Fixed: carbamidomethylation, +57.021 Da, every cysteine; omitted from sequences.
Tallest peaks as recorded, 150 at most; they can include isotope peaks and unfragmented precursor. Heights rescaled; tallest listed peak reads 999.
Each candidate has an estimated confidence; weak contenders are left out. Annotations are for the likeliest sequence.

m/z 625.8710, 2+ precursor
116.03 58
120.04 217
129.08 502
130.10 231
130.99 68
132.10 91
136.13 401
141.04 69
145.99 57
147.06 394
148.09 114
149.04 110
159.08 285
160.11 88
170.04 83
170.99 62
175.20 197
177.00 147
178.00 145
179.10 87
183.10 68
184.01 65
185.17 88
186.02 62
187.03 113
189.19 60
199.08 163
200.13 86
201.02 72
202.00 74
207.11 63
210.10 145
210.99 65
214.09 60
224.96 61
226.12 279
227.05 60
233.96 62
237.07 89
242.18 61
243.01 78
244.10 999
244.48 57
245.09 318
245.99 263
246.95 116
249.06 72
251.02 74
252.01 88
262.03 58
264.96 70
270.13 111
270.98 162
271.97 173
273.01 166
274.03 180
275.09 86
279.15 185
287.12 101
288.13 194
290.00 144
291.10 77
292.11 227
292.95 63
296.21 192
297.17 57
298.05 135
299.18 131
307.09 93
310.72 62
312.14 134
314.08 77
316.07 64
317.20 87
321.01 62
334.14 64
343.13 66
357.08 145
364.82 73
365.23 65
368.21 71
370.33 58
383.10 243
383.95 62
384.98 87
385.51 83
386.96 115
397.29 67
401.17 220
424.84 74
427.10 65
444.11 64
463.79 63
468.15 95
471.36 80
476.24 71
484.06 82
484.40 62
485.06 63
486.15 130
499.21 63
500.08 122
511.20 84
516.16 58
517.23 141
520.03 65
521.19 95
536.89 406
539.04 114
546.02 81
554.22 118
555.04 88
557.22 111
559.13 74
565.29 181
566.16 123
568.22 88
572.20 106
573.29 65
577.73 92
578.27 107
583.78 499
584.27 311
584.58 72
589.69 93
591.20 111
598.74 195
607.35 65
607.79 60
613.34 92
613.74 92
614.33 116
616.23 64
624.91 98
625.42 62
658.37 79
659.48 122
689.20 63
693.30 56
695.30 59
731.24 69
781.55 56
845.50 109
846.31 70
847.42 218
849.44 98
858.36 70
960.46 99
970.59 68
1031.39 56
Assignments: 159.08 = b1 | 175.20 = y1 | 244.10 = a2 | 270.13 = y2-H2O | 271.97 = b2 | 288.13 = y2 | 357.08 = a3 | 468.15 = b4-H2O | 486.15 = b4 | 557.22 = b5
Plausible peptides:
* (carb)-DIITAIRHLR, highly likely
PTMs: carbamylation on the N-terminus; Formula: C54H95N19O15; Calculated monoisotopic mass: 1249.7255 Da; Precursor error: +1.6 ppm; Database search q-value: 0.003; Precursor neutral mass: 1249.727 Da

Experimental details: Digestion of the proteins employed trypsin. Dissociation method: HCD. Fragments were measured at unit resolution, so match them within 0.5 m/z.